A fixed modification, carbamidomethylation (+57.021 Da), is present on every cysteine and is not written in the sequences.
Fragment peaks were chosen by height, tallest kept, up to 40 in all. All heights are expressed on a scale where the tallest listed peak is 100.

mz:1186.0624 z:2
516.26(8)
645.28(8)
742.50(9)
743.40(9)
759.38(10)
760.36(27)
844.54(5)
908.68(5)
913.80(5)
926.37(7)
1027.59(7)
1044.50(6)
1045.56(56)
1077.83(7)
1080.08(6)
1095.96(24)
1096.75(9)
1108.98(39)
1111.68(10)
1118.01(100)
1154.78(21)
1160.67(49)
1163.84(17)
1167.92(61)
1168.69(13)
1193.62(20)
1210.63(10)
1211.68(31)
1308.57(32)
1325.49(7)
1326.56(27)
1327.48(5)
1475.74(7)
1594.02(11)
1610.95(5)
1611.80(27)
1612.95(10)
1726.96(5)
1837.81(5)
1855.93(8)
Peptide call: AYR[Label:13C(6)15N(4)]DEDR[Label:13C(6)15N(4)]VADDSNTPTFVSGK[Label:13C(6)15N(2)] [99%]
Mods: a heavy SILAC label on R3, a heavy SILAC label on R7 and a heavy SILAC label on K21 | Precursor error: +0.9 ppm | Backbone bonds with an ion: 9 of 20 | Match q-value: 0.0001 | Species: Staphylococcus aureus | Observed mass: 2370.110 Da | Residues whose order the peaks leave open: A1-D4, V8-D10, S12-N13, P15-G20
Annotated peaks: 516.26 = b4; 645.28 = b5; 743.40 = y7; 760.36 = b6; 844.54 = y8; 926.37 = b7; 1027.59 = y10-H2O; 1045.56 = y10; 1108.98 = b20^2; 1160.67 = y11; 1193.62 = b10-H2O; 1211.68 = b10; 1308.57 = b11-H2O; 1326.56 = b11; 1327.48 = b11 iso1; 1611.80 = y15; 1612.95 = y15 iso1; 1726.96 = y16; 1837.81 = y17-H2O; 1855.93 = y17

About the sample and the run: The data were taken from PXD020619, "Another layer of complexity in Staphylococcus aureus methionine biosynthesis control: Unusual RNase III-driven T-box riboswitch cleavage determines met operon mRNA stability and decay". The sample derives from Staphylococcus aureus subsp. aureus str. Newman. Sample conditions: strain: Newman; material: cells; medium: chemically defined medium without methionine; treatment: methionine addition after methionine deprivation; dose: 10 mM methionine. Proteolysis: trypsin. Fragment tolerance: 0.5 m/z.